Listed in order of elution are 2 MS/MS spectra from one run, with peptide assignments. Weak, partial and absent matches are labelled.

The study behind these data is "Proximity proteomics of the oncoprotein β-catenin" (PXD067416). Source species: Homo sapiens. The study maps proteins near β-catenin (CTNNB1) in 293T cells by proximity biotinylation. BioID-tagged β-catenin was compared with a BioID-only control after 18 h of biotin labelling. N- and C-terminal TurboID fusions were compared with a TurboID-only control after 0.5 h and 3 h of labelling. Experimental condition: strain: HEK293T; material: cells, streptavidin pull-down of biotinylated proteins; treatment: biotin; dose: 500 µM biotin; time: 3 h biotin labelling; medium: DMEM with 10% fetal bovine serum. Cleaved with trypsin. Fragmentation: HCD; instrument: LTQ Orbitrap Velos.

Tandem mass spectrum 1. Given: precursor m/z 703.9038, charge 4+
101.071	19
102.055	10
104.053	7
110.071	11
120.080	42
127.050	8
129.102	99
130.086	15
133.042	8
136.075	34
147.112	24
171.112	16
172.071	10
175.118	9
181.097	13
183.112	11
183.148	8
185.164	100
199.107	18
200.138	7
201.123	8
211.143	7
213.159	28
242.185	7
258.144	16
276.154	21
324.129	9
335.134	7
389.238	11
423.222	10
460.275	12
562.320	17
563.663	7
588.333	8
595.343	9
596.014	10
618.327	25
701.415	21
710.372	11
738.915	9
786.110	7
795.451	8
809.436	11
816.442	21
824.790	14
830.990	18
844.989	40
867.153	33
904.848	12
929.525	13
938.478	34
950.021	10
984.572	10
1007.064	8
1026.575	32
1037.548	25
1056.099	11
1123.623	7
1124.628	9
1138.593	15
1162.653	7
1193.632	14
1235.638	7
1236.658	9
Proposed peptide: VLKDLPRVEGRPGASLPPLDLQALEK at M+1
Assignment confidence: tentative, 40%
Observed mass: 2811.586 Da (M+1 peak)
Assigned peaks: y1 147.112, y2 276.154, y3 389.238, y4 460.275, y5 588.333, y6 701.415, y7 816.442, y8 929.525, y9 1026.575, y10 1123.623, y10(2+) 562.320, y22(3+) 786.110, y24(3+) 867.153, y25(3+) 904.848, b2 213.159, b16(2+) 844.989, b16(3+) 563.663, b17(3+) 596.014, b20(2+) 1056.099, y1-18 129.102, y1-17 130.086, y2-18 258.144, a2 185.164, int(SL-18) 183.112, int(LP-28) 183.148, int(SL) 201.123, int(LP) 211.143, int(LK) 242.185, int(PPLD) 423.222, imm Q 101.071, imm E 102.055, y10 isotope 1124.628

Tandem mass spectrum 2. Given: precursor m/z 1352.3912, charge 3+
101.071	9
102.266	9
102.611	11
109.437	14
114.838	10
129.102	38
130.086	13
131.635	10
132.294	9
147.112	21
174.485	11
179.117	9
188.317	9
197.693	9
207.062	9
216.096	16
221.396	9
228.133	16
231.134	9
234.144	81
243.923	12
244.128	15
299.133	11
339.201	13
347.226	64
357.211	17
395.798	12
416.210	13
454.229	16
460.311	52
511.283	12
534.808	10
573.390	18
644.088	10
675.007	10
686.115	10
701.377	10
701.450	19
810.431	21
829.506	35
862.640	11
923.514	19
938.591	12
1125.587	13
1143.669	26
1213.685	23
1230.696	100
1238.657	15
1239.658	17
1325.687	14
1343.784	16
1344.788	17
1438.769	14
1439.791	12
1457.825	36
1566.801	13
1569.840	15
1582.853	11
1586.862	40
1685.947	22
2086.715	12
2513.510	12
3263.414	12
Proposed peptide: DKLPENLLSDLSLQSLTALTSQVENISNTVQQLLLSK at M+2
Assignment confidence: fairly confident, 90%
Lower-ranked matches: DKLPENLLSDLSLQSLTALTSQ[Deamidated]VENISNTVQQLLLSK at M+1, doubtful, 5%
Either deamidation, or the instrument picked a heavier isotope.
Share of listed intensity explained: 73% | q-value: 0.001 | Observed mass: 4054.152 Da (M+2 peak)
Assigned peaks under the best match: y1 147.112, y2 234.144, y3 347.226, y4 460.311, y5 573.390, y6 701.450, y7 829.506, y10 1143.669, y11 1230.696, y12 1343.784, y13 1457.825, y14 1586.862, y15 1685.947, b2 244.128, b3 357.211, b7 810.431, b8 923.514, b11 1238.657, b12 1325.687, b13 1438.769, y1-18 129.102, y1-17 130.086, y11-17 1213.685, y14-17 1569.840, b3-18 339.201, int(QS) 216.096, int(NL) 228.133, int(SLQS) 416.210, int(LPEN) 454.229, imm Q 101.071, b11 isotope 1239.658, y12 isotope 1344.788, b13 isotope 1439.791